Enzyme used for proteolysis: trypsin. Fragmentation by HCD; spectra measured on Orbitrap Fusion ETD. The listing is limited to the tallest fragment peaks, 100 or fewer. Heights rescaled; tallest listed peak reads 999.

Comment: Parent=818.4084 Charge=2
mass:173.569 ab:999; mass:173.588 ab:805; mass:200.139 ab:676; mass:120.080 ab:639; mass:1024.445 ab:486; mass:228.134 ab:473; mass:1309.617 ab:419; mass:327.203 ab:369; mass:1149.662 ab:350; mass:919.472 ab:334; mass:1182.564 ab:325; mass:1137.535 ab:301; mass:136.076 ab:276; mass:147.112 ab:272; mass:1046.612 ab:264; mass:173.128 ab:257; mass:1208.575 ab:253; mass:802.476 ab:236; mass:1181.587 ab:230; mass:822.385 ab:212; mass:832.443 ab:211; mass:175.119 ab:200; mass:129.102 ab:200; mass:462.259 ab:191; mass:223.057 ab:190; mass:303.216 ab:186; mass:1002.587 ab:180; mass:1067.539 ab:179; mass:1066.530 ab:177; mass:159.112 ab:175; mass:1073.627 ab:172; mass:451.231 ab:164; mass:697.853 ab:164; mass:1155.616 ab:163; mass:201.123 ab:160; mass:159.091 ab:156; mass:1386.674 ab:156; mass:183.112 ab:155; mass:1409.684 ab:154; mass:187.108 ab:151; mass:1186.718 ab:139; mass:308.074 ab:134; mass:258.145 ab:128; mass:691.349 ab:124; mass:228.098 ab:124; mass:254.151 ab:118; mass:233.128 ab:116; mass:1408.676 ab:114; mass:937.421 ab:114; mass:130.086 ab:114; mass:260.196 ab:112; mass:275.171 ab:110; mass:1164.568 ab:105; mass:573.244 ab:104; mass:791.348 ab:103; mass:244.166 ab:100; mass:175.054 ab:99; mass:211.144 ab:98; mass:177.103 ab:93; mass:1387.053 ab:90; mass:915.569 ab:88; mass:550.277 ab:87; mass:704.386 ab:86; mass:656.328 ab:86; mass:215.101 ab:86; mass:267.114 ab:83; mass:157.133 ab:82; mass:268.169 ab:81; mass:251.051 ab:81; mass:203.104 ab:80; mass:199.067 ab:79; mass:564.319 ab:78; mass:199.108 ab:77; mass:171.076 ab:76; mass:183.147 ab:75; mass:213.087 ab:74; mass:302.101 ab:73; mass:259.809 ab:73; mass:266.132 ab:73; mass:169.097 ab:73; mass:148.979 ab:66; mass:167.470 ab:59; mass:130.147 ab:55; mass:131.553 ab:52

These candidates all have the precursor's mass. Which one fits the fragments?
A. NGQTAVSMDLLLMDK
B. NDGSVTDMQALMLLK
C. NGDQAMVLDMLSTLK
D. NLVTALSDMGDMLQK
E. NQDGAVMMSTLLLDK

Option D. b and y ions that find a matching peak: 1 for A, 2 for B, 2 for C, 12 for D and 1 for E.

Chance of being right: 0.99
Peaks accounted for:
* 147.112 = y1+
* 275.171 = y2+
* 691.349 = y6+
* 822.385 = y7+
* 937.421 = y8+
* 1024.445 = y9+
* 1137.535 = y10+
* 1208.575 = y11+
* 1309.617 = y12+
* 1408.676 = y13+
* 228.134 = b2+
* 327.203 = b3+
* 129.102 = y1-H2O+
* 130.086 = y1-NH3+
* 258.145 = y2-NH3+
* 200.139 = a2+
* 1409.684 = y13+ iso1
Likely also present: DVVHILSAATQTLLR/2 at m/z 818.97, with y1+ 175.119, b2+ 215.101, b4+ 451.231, y7+ 802.476, y10+ 1073.627, y11+ 1186.718